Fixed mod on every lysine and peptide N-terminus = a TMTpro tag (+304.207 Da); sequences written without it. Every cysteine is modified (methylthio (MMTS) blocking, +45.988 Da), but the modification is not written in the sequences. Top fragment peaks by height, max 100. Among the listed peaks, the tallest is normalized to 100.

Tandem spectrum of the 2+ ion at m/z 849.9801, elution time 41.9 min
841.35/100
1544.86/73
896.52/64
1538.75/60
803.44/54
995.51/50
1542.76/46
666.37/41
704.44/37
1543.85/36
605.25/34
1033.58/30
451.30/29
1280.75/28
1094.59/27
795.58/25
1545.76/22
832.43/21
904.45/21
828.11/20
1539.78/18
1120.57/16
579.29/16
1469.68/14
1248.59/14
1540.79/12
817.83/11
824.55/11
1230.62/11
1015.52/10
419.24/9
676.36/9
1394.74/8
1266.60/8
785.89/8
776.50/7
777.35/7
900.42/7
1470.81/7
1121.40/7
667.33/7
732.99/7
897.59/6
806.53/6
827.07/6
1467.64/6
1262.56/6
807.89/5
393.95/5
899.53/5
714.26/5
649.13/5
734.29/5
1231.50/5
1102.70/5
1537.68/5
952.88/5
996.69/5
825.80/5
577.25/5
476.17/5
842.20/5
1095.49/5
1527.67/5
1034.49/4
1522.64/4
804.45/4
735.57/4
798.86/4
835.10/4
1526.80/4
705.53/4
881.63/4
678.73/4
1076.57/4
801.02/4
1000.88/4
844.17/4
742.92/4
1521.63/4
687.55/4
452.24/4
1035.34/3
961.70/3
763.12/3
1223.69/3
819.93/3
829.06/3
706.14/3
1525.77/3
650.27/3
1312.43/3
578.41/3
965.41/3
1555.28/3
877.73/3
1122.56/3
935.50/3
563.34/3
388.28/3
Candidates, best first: {"NGEVVTESQK": "near certain, 99%"}
PTMs: only the fixed ones; Mass error: +0.7 ppm; Intensity explained: 54%; Bonds covered: 9 of 9; Source protein: Peripherin (PRPH, P41219); Protein positions: 447-456; Species: Homo sapiens; Neutral mass: 1697.946 Da; Order not fixed by the main ion series: none
Ions assigned: 419.24 = b1, 451.30 = y1, 452.24 = y1+i, 476.17 = b2, 577.25 = a3, 579.29 = y2, 605.25 = b3, 666.37 = y3, 667.33 = y3+i, 676.36 = a4, 704.44 = b4, 705.53 = b4+i, 795.58 = y4, 803.44 = b5, 804.45 = b5+i, 841.35 = precursor-18(2+), 896.52 = y5, 897.59 = y5+i, 904.45 = b6, 995.51 = y6, 996.69 = y6+i, 1015.52 = b7-18, 1033.58 = b7, 1034.49 = b7+i, 1076.57 = y7-18, 1094.59 = y7, 1095.49 = y7+i, 1120.57 = b8, 1121.40 = b8+i, 1223.69 = y8, 1230.62 = b9-18, 1248.59 = b9, 1280.75 = y9

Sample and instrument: Sample from Homo sapiens. Sample details: strain: neuroblastoma cell line expressing inducible ALK-BirA*; material: cells; extract: streptavidin pull-down of biotinylated proteins. The digesting enzyme was trypsin. For these measurements the instrument was Orbitrap Fusion Lumos and fragmentation was done by CID. MS2 resolution: low (0.5 m/z tolerance).